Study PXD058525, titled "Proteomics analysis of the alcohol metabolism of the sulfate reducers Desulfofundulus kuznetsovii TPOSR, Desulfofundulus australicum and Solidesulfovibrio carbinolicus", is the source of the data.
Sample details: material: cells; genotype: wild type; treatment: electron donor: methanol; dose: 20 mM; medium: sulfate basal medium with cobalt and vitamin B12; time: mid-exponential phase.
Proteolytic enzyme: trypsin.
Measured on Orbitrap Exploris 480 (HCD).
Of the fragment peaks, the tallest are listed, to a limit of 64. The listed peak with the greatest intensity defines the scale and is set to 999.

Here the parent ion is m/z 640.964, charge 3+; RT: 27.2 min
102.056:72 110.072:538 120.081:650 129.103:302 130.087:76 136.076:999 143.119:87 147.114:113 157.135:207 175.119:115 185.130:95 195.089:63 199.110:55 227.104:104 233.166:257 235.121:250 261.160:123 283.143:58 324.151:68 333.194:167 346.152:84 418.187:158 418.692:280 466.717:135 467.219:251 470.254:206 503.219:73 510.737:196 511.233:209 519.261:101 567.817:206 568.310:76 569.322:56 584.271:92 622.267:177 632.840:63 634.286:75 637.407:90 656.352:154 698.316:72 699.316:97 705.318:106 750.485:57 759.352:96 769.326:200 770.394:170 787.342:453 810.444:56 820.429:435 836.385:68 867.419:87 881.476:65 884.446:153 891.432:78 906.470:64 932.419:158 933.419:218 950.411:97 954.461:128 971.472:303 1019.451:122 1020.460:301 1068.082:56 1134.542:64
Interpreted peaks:
| m/z | ion |
|---|---|
| 147.11 | y1 |
| 333.19 | y2 |
| 470.25 | y3 |
| 569.32 | y4 |
| 656.35 | y5 |
| 770.39 | y6 |
| 884.45 | y7 |
| 971.47 | y8 |
| 1134.54 | y9 |
| 235.12 | b2 |
| 511.23 | b4 |
| 787.34 | b6 |
| 950.41 | b7 |
| 129.10 | y1-H2O |
| 130.09 | y1-NH3 |
| 867.42 | y7-NH3 |
| 346.15 | b3-H2O |
| 622.27 | b5-H2O |
| 769.33 | b6-H2O |
| 759.35 | a6 |
| 199.11 | internal PE-CO |
| 227.10 | internal PE |
| 503.22 | internal PEFE |
| 102.06 | Imm-E |
| 110.07 | Imm-H |
| 120.08 | Imm-F |
| 136.08 | Imm-Y |
Best candidate: HPEFEFYSNNSVHWK, near certain
Calculated mass: 1919.8591 Da
Intensity explained: 55%
Bond coverage: 11 of 14
Protein: nitrite reductase (cytochrome; ammonia-forming) (C3Y92_17155, A0A4P6HQ15)
Position in protein: 282-296
Residues whose order the peaks leave open: H1-P2, E3-F4, E5-F6